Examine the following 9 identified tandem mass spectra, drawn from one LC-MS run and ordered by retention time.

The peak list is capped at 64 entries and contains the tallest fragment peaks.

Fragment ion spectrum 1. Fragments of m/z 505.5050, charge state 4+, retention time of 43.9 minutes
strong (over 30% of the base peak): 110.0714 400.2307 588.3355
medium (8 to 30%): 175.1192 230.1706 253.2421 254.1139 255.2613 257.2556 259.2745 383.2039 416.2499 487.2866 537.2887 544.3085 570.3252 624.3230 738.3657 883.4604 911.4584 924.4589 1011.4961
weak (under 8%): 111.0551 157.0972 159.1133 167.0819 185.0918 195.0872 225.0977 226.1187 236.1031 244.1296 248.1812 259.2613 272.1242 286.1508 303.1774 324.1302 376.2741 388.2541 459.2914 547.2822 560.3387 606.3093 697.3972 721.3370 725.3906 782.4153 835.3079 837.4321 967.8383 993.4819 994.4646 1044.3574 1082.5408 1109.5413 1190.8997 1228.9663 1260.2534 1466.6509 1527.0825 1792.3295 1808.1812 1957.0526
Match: (tmt)-WATHGEPSSVNSHPQR
Confidence: almost certain, 99%
Not ruled out: none
Fragment assignments: 175.1192: y(1)+ +R | 303.1774: y(2)+ +Q | 400.2307: y(3)+ +P | 537.2887: y(4)+ +H | 624.3230: y(5)+ +S | 738.3657: y(6)+ +N | 837.4321: y(7)+ +V | 924.4589: y(8)+ +S | 1011.4961: y(9)+ +S | 416.2499: b(1)+ +(tmt)-W | 487.2866: b(2)+ +A | 588.3355: b(3)+ +T | 725.3906: b(4)+ +H | 782.4153: b(5)+ +G | 911.4584: b(6)+ +E | 286.1508: y(2)-NH3+ | 383.2039: y(3)-NH3+ | 606.3093: y(5)-H2O+ | 721.3370: y(6)-NH3+ | 993.4819: y(9)-H2O+ | 994.4646: y(9)-NH3+ | 570.3252: b(3)-H2O+ | 388.2541: a(1)+ | 459.2914: a(2)+ | 560.3387: a(3)+ | 697.3972: a(4)+ | 883.4604: a(6)+ | 157.0972: int(PS-CO) | 167.0819: int(PS-H2O) | 185.0918: int(PS) | 195.0872: int(HG) | 225.0977: int(SH) | 226.1187: int(PQ) | 254.1139: int(PSS-H2O) | 272.1242: int(PSS) | 324.1302: int(HGE) | 110.0714: immonium H | 230.1706: cleaved tag

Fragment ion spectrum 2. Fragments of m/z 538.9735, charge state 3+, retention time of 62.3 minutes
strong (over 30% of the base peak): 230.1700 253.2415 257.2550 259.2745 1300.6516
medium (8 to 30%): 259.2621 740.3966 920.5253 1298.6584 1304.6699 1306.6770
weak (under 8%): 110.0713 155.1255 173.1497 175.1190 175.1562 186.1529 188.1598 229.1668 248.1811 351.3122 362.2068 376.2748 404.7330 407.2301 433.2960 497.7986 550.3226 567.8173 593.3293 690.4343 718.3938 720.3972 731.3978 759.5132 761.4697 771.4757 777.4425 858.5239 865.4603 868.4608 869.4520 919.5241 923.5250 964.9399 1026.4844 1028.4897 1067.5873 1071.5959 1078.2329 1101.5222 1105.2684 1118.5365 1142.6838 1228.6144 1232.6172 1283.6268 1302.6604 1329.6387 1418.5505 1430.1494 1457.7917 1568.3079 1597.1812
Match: (tmt)-C(cam)K(tmt)QFC(cam)GK(tmt)
Confidence: highly likely, 90%
Not ruled out: none
Fragment assignments: 376.2748: y(1)+ +K(tmt) | 433.2960: y(2)+ +G | 593.3293: y(3)+ +C(cam) | 740.3966: y(4)+ +F | 868.4608: y(5)+ +Q | 362.2068: a(1)+ | 230.1700: cleaved tag

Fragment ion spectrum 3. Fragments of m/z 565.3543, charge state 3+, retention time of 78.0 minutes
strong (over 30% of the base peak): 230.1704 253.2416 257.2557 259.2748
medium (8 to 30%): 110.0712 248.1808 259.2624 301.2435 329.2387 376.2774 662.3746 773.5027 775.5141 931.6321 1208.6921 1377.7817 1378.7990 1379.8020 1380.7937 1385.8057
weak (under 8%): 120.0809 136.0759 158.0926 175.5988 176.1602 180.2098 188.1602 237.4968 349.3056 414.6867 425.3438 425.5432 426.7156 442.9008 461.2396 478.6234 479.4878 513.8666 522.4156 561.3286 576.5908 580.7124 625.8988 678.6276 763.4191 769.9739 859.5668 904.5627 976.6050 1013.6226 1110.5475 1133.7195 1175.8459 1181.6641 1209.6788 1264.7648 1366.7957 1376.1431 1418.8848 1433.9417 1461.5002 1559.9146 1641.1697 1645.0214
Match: (tmt)-VTMTTPTK(tmt)K(tmt)
Confidence: highly likely, 90%
Not ruled out: none
Fragment assignments: 376.2774: y(1)+ +K(tmt) | 931.6321: y(4)+ +PTK(tmt) | 1133.7195: y(6)+ +TT | 1264.7648: y(7)+ +M | 329.2387: b(1)+ +(tmt)-V | 561.3286: b(3)+ +TM | 662.3746: b(4)+ +T | 763.4191: b(5)+ +T | 301.2435: a(1)+ | 230.1704: cleaved tag

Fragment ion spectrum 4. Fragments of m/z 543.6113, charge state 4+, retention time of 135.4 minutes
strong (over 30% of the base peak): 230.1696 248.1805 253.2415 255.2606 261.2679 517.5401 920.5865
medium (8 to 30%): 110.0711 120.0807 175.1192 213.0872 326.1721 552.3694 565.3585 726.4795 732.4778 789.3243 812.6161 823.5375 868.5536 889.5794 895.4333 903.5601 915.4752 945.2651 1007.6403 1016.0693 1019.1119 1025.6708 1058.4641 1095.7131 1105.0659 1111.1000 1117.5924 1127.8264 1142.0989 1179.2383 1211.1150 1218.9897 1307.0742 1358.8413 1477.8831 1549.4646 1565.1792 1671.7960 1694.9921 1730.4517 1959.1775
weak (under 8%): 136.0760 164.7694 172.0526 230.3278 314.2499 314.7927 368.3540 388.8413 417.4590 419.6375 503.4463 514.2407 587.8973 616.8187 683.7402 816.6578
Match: (tmt)-LK(tmt)LPDIIPPK(tmt)PPR
Confidence: almost certain, 99%
Not ruled out: none
Fragment assignments: 175.1192: y(1)+ +R | 726.4795: y(4)+ +K(tmt)PP | 823.5375: y(5)+ +P | 920.5865: y(6)+ +P | 1358.8413: y(10)+ | 1025.6708: b(5)+ | 903.5601: y(6)-NH3+ | 565.3585: y(8)-NH3++ | 230.1696: cleaved tag

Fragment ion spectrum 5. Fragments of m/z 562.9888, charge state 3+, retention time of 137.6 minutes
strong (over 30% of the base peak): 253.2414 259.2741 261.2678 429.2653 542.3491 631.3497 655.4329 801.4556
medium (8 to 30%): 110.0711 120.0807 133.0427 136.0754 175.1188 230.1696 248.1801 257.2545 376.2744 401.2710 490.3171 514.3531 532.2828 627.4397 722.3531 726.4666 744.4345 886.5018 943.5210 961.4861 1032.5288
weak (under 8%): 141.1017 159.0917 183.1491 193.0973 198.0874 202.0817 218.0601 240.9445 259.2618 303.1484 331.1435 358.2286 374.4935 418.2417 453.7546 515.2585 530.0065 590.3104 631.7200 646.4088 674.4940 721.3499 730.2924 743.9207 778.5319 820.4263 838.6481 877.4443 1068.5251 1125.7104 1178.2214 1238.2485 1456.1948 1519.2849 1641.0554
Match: (tmt)-AGALLAC(cam)GIVNSGVR
Confidence: almost certain, 99%
Not ruled out: none
Fragment assignments: 175.1188: y(1)+ +R | 418.2417: y(4)+ +SGV | 532.2828: y(5)+ +N | 631.3497: y(6)+ +V | 744.4345: y(7)+ +I | 801.4556: y(8)+ +G | 961.4861: y(9)+ +C(cam) | 1032.5288: y(10)+ +A | 358.2286: b(2)+ +(tmt)-AG | 429.2653: b(3)+ +A | 542.3491: b(4)+ +L | 655.4329: b(5)+ +L | 726.4666: b(6)+ +A | 886.5018: b(7)+ +C(cam) | 943.5210: b(8)+ +G | 515.2585: y(5)-NH3+ | 401.2710: a(3)+ | 514.3531: a(4)+ | 627.4397: a(5)+ | 202.0817: int(NS) | 218.0601: int(C(cam)G) | 331.1435: int(C(cam)GI) | 133.0427: immonium C(cam) | 230.1696: cleaved tag

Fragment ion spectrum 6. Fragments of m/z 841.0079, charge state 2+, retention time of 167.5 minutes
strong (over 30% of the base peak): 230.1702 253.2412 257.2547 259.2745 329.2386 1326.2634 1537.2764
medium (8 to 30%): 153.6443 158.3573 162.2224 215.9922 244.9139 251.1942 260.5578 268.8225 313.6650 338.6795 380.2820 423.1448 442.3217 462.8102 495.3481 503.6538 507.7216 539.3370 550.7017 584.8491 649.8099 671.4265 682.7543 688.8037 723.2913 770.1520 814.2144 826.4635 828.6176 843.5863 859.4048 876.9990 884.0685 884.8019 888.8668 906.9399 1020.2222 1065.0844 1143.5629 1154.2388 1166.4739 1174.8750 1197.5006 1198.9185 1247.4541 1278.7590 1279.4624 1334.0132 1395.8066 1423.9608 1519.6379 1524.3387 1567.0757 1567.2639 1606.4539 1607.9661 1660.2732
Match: (tmt)-VLTQAITWYK(tmt)
Confidence: highly likely, 90%
Not ruled out: none
Fragment assignments: 539.3370: y(2)+ +YK(tmt) | 826.4635: y(4)+ +TW | 329.2386: b(1)+ +(tmt)-V | 442.3217: b(2)+ +L | 671.4265: b(4)+ +TQ | 230.1702: cleaved tag

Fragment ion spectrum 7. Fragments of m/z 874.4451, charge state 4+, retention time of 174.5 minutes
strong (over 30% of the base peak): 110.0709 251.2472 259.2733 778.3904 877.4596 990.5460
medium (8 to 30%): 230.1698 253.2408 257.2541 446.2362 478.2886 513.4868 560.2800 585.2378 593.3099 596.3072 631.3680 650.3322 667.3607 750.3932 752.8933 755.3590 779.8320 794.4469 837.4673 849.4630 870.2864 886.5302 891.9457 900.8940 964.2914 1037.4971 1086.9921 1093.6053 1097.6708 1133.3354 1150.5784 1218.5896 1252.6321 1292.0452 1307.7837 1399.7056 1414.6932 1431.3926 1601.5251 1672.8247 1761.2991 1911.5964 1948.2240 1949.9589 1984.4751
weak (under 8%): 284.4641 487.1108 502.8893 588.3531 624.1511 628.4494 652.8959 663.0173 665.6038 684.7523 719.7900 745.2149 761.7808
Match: (tmt)-TFDGQVLHFMGTC(cam)K(tmt)YTLSQYVNPSSR
Confidence: highly likely, 90%
Not ruled out: none
Fragment assignments: 446.2362: y(4)+ | 560.2800: y(5)+ +N | 1037.4971: y(9)+ | 1150.5784: y(10)+ +L | 1414.6932: y(12)+ +YT | 478.2886: b(2)+ +(tmt)-TF | 593.3099: b(3)+ +D | 650.3322: b(4)+ +G | 778.3904: b(5)+ +Q | 877.4596: b(6)+ +V | 990.5460: b(7)+ +L | 750.3932: a(5)+ | 849.4630: a(6)+ | 110.0709: immonium H | 230.1698: cleaved tag

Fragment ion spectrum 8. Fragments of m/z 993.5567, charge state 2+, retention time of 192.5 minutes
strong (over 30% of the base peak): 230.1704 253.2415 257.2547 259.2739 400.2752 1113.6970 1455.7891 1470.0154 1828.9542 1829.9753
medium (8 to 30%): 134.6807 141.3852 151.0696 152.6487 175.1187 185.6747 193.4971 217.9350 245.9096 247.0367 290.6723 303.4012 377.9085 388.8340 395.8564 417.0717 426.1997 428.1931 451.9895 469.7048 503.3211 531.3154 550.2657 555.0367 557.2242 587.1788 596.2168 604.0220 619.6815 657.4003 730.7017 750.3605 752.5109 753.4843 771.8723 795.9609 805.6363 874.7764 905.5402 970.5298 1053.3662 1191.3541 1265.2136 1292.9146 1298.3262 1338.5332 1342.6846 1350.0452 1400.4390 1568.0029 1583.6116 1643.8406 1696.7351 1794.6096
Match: (tmt)-LGMPQFLSPEAQGLLR
Confidence: highly likely, 90%
Not ruled out: none
Fragment assignments: 175.1187: y(1)+ +R | 657.4003: y(6)+ | 970.5298: y(9)+ +SPE | 1455.7891: y(13)+ | 1643.8406: y(15)+ +GM | 400.2752: b(2)+ +(tmt)-LG | 531.3154: b(3)+ +M | 503.3211: a(3)+ | 230.1704: cleaved tag

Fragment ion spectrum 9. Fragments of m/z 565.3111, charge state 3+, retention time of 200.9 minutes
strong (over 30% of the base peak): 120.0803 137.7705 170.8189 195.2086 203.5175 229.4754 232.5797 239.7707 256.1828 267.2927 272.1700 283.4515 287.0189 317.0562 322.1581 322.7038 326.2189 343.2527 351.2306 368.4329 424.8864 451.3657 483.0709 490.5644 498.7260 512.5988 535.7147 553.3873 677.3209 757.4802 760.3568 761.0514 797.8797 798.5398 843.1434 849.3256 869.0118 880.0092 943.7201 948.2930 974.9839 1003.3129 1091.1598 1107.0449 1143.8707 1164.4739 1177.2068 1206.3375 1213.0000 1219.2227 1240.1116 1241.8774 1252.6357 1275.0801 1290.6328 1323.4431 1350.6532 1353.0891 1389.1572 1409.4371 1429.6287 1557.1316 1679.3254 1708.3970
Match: (tmt)-LPLFGLM(ox)FEEPR
Confidence: highly likely, 90%
Not ruled out: none
Fragment assignments: 272.1700: y(2)+ +PR | 677.3209: y(5)+ +FEE | 343.2527: b(1)+ +(tmt)-L | 553.3873: b(3)+ +PL | 757.4802: b(5)+ +FG | 760.3568: y(6)-CH4SO+ | 120.0803: immonium F

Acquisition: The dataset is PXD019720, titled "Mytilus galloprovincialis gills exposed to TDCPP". Sample from Mytilus galloprovincialis. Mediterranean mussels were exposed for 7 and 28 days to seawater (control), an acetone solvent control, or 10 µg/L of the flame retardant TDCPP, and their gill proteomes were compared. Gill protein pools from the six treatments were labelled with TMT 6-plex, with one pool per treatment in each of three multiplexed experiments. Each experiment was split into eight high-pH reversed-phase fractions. Conditions of this sample: run type: fraction series; material: gills; mixed conditions: control, solvent control (acetone) and TDCPP 10 µg/L at 7 and 28 days; extract: high pH reversed-phase peptide fraction; fraction: fraction 8. The digest was prepared with trypsin. Instrument | LTQ Orbitrap Elite.